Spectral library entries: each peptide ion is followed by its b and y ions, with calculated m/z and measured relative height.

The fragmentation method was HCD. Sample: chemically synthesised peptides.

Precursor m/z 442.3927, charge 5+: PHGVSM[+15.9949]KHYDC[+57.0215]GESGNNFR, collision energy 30
175.119	86	y1
235.119	90	b2
322.187	100	y2
390.178	9	b10^3
391.209	10	b4
436.230	96	y3
505.543	8	b13^3
527.250	6	b9^2
528.560	11	y13^3
550.273	40	y4
584.764	9	b10^2
607.295	7	y5
664.779	16	b11^2
693.290	32	b12^2
757.811	21	b13^2

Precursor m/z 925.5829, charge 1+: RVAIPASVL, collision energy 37
256.177	28	b2
318.202	8	y3
327.214	95	b3
389.239	9	y4
440.298	76	b4
486.292	100	y5
599.376	8	y6
608.388	11	b6
695.420	37	b7
794.488	24	b8

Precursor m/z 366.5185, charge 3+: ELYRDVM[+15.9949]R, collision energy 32
175.119	100	y1
211.115	1	y3^2
243.134	3	b2
322.154	49	y2
346.679	64	y5^2
388.701	3	b6^2
421.223	11	y3
428.211	67	y6^2
484.753	5	y7^2
536.250	14	y4
692.351	3	y5

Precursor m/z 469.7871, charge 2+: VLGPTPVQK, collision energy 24
147.113	2	y1
213.160	30	b2
270.181	6	b3
275.171	1	y2
286.674	1	y5^2
335.200	8	y6^2
363.711	15	y7^2
374.240	1	y3
420.253	10	y8^2
468.282	1	b5
471.293	7	y4
572.340	2	y5
664.403	1	b7
669.393	11	y6
726.414	100	y7
792.461	2	b8
839.499	8	y8

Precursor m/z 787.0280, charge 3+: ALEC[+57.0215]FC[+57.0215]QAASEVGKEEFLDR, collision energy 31
175.119	44	y1
185.128	100	b2
290.146	10	y2
314.171	23	b3
403.230	9	y3
468.743	5	y7^2
474.202	7	b4
497.254	11	y8^2
546.788	12	y9^2
550.298	22	y4
611.309	5	y10^2
654.825	19	y11^2
679.341	22	y5
690.344	35	y12^2
725.862	45	y13^2
789.892	41	y14^2
808.384	45	y6
869.907	81	y15^2
936.479	16	y7
943.441	66	y16^2
993.500	76	y8
1023.456	56	y17^2
1087.978	40	y18^2
1092.568	39	y9
1221.611	20	y10
1308.643	46	y11
1379.680	34	y12
1450.717	29	y13
1578.776	6	y14